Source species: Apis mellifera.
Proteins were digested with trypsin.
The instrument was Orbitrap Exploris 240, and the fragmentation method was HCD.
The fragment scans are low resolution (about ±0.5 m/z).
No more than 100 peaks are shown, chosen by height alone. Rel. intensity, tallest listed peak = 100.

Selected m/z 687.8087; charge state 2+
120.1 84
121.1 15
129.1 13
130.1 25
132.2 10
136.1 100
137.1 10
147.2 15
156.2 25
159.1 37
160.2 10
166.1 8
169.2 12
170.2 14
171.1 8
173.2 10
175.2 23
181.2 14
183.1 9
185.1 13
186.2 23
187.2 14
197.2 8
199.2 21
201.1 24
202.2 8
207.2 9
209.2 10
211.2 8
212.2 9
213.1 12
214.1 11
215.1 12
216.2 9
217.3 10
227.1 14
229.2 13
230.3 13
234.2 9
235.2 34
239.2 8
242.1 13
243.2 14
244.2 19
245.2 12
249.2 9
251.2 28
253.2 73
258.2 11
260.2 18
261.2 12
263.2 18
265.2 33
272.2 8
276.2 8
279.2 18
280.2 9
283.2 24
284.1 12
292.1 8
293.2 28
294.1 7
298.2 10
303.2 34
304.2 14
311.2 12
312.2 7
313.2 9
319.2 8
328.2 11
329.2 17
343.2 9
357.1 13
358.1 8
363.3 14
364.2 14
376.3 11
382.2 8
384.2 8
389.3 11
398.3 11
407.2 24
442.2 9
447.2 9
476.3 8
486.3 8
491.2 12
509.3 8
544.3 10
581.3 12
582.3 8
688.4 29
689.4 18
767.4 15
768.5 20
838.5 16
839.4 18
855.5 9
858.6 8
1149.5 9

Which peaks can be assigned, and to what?
ion	m/z
y1	175.2
y3	303.2
y5	581.3
y6	767.4
y7	838.5
b2	227.1
y2-NH3	229.2
b2-H2O	209.2
a2	199.2
a4	509.3
imm F	120.1
imm Y	136.1
imm W	159.1

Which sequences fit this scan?
EPFYAWYDGAR
Estimated confidence: high

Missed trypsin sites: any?
Zero missed sites.

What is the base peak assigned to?
The peak at m/z 136.1 is assigned to imm Y, which represents the immonium ion of tyrosine.

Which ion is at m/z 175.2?
The signal at m/z 175.2 is annotated y1: the last residue (R), charge 1+.

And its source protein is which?
Digestive cysteine proteinase 1 (LOC409517, A0A7M7GQ25), residues 45 to 55.